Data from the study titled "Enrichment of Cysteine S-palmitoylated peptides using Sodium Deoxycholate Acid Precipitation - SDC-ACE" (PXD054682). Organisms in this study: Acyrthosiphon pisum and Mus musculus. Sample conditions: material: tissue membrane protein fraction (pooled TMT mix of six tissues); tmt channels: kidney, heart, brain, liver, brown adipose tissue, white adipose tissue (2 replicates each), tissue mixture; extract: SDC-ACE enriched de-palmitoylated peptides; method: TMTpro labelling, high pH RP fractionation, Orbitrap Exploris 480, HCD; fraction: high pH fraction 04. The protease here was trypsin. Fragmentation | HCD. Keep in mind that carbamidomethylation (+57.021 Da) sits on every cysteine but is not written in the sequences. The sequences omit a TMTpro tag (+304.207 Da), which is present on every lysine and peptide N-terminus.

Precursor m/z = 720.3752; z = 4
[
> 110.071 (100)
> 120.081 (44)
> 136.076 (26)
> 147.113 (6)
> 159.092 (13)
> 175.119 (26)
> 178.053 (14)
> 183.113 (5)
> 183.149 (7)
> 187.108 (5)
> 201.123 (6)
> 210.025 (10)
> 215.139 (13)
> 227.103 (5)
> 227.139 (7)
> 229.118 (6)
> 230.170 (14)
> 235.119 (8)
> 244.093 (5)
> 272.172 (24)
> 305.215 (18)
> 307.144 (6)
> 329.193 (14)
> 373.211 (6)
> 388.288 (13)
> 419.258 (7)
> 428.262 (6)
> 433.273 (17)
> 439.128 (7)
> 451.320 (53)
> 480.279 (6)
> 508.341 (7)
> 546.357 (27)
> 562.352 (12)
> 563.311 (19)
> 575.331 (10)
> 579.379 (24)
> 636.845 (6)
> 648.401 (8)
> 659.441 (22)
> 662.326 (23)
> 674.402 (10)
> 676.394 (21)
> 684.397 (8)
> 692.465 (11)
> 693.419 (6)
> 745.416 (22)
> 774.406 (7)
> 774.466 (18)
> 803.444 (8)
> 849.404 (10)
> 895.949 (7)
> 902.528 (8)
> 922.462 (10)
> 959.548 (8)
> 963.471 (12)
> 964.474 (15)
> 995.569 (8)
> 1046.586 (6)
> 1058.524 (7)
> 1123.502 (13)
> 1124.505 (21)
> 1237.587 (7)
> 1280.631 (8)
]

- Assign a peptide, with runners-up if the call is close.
  QLLDQGSSQCYDALSSELQK, probability 99%

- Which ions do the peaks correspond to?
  {"Imm-Y": 136.076, "cleaved tag": 305.215, "b1": 433.273, "internal CYD": 439.128, "y1": 451.320, "b2": 546.357, "y2-NH3": 562.352, "y2": 579.379, "b3": 659.441, "y3": 692.465, "b4": 774.466, "b5": 902.528, "b6": 959.548, "y6": 995.569, "b7": 1046.586}

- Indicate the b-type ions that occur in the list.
  b1, b2, b3, b4, b5, b6 and b7.

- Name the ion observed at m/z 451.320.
  Identity of m/z 451.320: y1 - the last residue (K), charge 1+.